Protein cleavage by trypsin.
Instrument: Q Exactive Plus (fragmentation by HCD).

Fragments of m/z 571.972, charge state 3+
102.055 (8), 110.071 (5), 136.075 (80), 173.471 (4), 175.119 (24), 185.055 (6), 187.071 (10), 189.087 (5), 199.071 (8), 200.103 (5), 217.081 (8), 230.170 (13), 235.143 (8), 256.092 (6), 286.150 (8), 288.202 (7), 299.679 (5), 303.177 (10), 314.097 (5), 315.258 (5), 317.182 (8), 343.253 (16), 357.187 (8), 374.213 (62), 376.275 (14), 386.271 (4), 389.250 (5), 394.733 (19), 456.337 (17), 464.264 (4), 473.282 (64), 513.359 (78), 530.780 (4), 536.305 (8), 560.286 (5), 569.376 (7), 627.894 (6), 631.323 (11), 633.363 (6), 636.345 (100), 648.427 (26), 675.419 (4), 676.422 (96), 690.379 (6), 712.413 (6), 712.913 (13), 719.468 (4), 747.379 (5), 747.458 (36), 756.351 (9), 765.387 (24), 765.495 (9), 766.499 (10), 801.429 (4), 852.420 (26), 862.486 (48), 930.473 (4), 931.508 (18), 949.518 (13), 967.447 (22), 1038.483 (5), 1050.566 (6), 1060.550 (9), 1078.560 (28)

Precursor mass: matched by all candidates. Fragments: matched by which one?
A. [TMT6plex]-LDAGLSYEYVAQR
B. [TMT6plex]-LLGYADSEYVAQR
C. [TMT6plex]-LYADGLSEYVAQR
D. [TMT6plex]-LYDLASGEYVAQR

Answer: B ([TMT6plex]-LLGYADSEYVAQR). The counts of b and y ions that match are 9 for A, 17 for B, 11 for C and 9 for D.

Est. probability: 0.99
Peak identities: [(636.345, "y5"), (676.422, "b4"), (136.075, "imm. Y"), (513.359, "b3"), (473.282, "y4"), (374.213, "y3"), (862.486, "b6"), (747.458, "b5"), (1078.560, "b8"), (852.420, "y7"), (648.427, "a4"), (175.119, "y1"), (765.387, "y6"), (967.447, "y8"), (931.508, "b7-H2O"), (456.337, "b2"), (343.253, "b1"), (949.518, "b7"), (230.170, "whole tag"), (303.177, "y2"), (187.071, "internal AD"), (1060.550, "b8-H2O"), (217.081, "internal SE"), (102.055, "imm. E"), (199.071, "internal SE-H2O"), (286.150, "y2-NH3"), (357.187, "y3-NH3"), (1050.566, "a8"), (747.379, "y6-H2O"), (200.103, "internal AQ"), (1038.483, "y9"), (189.087, "internal SE-CO"), (315.258, "a1"), (719.468, "a5")]